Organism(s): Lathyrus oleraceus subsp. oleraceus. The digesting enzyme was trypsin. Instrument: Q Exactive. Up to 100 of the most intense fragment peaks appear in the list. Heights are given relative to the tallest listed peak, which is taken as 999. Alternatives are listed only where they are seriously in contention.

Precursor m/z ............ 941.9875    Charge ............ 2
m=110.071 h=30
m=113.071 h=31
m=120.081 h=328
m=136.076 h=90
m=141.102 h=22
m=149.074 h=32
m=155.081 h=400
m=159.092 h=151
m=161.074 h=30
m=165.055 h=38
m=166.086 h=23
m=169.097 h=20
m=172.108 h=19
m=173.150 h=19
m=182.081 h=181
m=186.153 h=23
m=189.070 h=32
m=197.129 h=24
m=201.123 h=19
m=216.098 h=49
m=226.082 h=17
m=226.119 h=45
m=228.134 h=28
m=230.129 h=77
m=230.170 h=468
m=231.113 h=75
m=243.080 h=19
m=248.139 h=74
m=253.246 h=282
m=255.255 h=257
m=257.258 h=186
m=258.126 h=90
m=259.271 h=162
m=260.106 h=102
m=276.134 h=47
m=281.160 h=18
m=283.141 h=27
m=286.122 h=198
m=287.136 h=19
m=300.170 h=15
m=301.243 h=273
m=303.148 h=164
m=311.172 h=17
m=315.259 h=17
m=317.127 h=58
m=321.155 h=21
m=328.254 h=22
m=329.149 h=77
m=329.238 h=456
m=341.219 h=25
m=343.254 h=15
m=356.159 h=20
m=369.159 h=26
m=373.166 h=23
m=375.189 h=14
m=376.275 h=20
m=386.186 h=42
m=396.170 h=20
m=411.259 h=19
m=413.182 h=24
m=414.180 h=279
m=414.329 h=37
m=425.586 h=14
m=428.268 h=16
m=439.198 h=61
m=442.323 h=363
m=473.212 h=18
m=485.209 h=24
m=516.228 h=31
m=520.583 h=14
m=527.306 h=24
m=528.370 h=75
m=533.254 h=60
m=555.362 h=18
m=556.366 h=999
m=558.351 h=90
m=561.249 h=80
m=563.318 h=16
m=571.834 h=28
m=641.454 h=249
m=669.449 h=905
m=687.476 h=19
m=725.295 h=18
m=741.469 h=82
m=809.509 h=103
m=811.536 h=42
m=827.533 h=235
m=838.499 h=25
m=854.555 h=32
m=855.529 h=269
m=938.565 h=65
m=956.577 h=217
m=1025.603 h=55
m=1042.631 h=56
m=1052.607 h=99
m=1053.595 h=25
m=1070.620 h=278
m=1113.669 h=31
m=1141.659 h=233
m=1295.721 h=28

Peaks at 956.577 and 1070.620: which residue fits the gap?
They sit 114.043 apart, and that matches asparagine (N) (residue mass 114.043).

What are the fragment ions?
- b3, 556.366
- b4, 669.449
- tag ion, 230.170
- b1, 329.238
- int PG, 155.081
- b2, 442.323
- Imm-F, 120.081
- int PGMQ, 414.180
- b7, 1070.620
- a1, 301.243
- b5, 855.529
- a4, 641.454
- a5, 827.533
- b8, 1141.659
- b6, 956.577
- int PGM, 286.122
- y1, 182.081
- Imm-W, 159.092
- int MQ, 260.106
- b7-H2O, 1052.607
- Imm-Y, 136.076
- int PGMQF, 561.249
- y2, 329.149
- a3, 528.370
- int QF-CO, 248.139
- b6-H2O, 938.565
- y3-H2O, 439.198
- int GMQ, 317.127
- a7, 1042.631
- int TN, 216.098
- int QF, 276.134
- int APG, 226.119
- a2, 414.329
- int GM, 189.070
- int GM-CO, 161.074
- b10, 1295.721
- int LN, 228.134
- int NAP, 283.141
- int LNL, 341.219
- b7-NH3, 1053.595
- b5-NH3, 838.499
- int AP-CO, 141.102
- int AP, 169.097
- int TNA, 287.136
- y6-NH3, 725.295
- int WTNA, 473.212
- int LW, 300.170

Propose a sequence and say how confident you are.
[+229.1629]-VLNLWTNAPGMQFY, probability 99%

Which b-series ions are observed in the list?
b1, b2, b3, b4, b5, b6, b7, b8 and b10.

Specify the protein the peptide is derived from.
Aldose 1-epimerase (KIW84_010805, A0A9D4YN18, Pisum sativum), residues 262 to 275.

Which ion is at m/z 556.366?
m/z 556.366: b3, the first 3 residues (VLN), charge 1+.